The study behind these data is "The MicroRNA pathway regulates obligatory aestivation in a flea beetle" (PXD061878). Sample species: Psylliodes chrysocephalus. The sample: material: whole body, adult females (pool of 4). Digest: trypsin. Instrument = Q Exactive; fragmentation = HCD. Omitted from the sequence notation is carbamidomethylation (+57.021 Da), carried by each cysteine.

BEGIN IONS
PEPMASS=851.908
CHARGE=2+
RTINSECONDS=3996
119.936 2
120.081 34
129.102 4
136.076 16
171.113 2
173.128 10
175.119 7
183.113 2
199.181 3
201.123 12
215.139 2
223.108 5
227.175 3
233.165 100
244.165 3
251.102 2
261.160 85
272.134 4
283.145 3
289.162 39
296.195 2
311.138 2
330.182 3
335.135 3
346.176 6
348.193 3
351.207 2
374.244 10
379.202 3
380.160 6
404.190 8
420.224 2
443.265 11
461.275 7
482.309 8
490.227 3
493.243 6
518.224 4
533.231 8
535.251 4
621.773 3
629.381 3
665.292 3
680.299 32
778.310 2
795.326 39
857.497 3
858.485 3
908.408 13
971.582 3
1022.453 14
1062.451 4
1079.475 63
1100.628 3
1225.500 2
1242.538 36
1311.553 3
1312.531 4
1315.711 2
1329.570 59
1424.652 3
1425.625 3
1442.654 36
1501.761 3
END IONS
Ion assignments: 175.12: y1 +R, 289.16: y2 +N, 404.19: y3 +D, 533.23: y4 +E, 680.30: y5 +F, 795.33: y6 +D, 908.41: y7 +I, 1022.45: y8 +N, 1079.48: y9 +G, 1242.54: y10 +Y, 621.77: y10++, 1329.57: y11 +S, 665.29: y11++, 1442.65: y12 +L, 261.16: b2 +FI, 374.24: b3 +L, 461.28: b4 +S, 272.13: y2-NH3, 1062.45: y9-NH3, 1225.50: y10-NH3, 1311.55: y11-H2O, 1312.53: y11-NH3, 1424.65: y12-H2O, 1425.63: y12-NH3, 443.27: b4-H2O, 233.17: a2, 173.13: internal LS-CO, 183.11: internal LS-H2O, 199.18: internal IL-CO, 201.12: internal LS, 223.11: internal SY-CO, 227.18: internal IL, 251.10: internal SY, 335.14: internal YGN, 490.23: internal NIDF, 120.08: imm(F), 136.08: imm(Y)
Best hit: FILSYGNIDFEDNR
Est. probability: 99%
Mods: none
Chemical formula: C77H111N19O25
Calculated monoisotopic mass: 1701.7999 Da
Share of listed intensity explained: 88%
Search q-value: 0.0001
Protein: glutathione transferase (PSYICH_LOCUS1989, A0A9P0G3H6)
Position in protein: 21-34
Protein's organism: Psylliodes chrysocephalus
Precursor neutral mass: 1701.801 Da